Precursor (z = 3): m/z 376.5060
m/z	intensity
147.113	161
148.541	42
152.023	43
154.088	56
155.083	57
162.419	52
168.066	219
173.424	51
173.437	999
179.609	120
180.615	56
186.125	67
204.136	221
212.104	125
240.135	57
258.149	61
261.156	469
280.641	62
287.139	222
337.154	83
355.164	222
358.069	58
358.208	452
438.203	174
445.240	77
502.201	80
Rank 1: EKDM[+15.9949]YSPGGK
Conf.: near certain
Mods: oxidation on M4
Molecular formula: C47H74N12O18S
Calculated monoisotopic mass: 1126.4965 Da
Explained intensity: 51%
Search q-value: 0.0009
Precursor neutral mass: 1126.496 Da
Peak identities: y1 147.11; int(PG) 155.08; y4 2+ 179.61; y2-H2O 186.13; y2 204.14; int(PGG) 212.10; b2-H2O 240.14; b2 258.15; y3 261.16; b3-H2O 355.16; y4 358.21; y5 445.24; b4-H2O 502.20

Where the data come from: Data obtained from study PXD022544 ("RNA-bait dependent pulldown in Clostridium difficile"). The sample comes from Clostridioides difficile 630. Recorded for this sample: strain: 630; material: cell lysate; extract: RNA-bait pull-down eluate (streptavidin beads). Proteolytic enzyme: trypsin. Tandem mass spectra were obtained on Orbitrap Fusion by means of HCD fragmentation.